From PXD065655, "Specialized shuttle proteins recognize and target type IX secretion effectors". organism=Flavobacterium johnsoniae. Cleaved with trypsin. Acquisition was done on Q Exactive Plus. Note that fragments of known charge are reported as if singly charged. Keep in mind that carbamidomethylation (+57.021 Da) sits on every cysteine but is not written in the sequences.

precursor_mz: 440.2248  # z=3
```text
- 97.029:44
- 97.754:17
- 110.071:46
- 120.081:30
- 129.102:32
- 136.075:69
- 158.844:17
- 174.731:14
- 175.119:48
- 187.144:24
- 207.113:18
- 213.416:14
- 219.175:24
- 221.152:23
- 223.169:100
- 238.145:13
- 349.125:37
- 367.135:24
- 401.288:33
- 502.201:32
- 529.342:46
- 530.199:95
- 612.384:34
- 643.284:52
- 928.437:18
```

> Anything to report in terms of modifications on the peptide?
Yes. What should be reported: oxidation on M6.

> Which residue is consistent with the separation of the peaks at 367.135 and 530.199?
It works out to 163.064, which fits tyrosine (Y) (residue mass 163.063).

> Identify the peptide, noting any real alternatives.
HDNYLM[Oxidation]QLLR [99%]

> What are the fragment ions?
110.071 is imm H; 136.075 is imm Y; 175.119 is y1; 349.125 is b3-H2O; 367.135 is b3; 401.288 is y3; 502.201 is a4; 529.342 is y4; 530.199 is b4; 612.384 is y5-CH4SO; 643.284 is b5

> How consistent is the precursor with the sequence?
Calculated m/z 440.2239 implies an error of +2.0 ppm.

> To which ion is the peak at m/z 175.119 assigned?
Assignment for m/z 175.119: y1, i.e. the last residue (R), charge 1+.

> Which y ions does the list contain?
y1, y3 and y4.